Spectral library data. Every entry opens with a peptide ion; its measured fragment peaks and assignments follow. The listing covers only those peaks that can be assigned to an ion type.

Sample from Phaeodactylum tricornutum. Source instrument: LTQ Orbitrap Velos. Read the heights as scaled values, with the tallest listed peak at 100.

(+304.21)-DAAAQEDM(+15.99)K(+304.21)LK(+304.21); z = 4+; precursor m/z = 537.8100
305.214 9 cleaved tag
420.236 15 b1
451.314 38 y1
491.274 53 b2
498.852 18 y3++
540.368 7 y4-CH4SO++
562.310 100 b3
564.400 30 y2
572.366 9 y4++
597.884 12 y5-CH4SO++
629.882 32 y5++
633.349 44 b4
662.406 16 y6-CH4SO++
694.405 22 y6++
726.435 9 y7-CH4SO++
749.424 7 y7-H2O++
749.918 13 y7-NH3++
758.427 7 y7++
761.407 23 b5
793.949 9 y8++
1005.472 8 b7
Estimated confidence: 0.99